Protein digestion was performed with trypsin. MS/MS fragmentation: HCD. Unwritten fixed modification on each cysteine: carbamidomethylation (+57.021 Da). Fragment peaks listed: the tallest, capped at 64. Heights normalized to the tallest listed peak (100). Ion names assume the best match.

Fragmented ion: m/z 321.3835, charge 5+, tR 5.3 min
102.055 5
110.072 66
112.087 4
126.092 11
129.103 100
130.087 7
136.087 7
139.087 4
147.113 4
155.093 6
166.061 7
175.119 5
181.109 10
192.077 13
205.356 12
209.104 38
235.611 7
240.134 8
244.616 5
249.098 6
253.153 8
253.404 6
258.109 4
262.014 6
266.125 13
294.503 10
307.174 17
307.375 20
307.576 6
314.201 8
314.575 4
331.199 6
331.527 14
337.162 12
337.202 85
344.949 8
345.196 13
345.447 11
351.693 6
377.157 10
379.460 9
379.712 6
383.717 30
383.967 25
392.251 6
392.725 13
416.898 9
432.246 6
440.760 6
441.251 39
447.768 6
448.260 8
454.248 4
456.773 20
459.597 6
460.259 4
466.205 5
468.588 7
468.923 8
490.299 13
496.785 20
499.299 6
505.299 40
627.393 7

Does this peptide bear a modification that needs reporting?
No modification to report.

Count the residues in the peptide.
The peptide is 14 residues long.

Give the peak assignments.
147.11: y1 +K
627.39: y6
314.20: y6++
392.25: y7++ +R
456.77: y8++ +E
505.30: y9++ +P
337.20: y9+++
307.17: y13^5
209.10: b2 +AH
337.16: b3 +Q
466.21: b4 +E
129.10: y1-H2O
130.09: y1-NH3
447.77: y8-H2O++
448.26: y8-NH3++
496.79: y9-NH3++
181.11: a2
102.06: Imm-E
110.07: Imm-H
112.09: Imm-R-NH3
307.38: y13^5 M+1
307.58: y13^5 M+2

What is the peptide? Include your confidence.
1. AHQEKPERPLRGGK, probability 0.99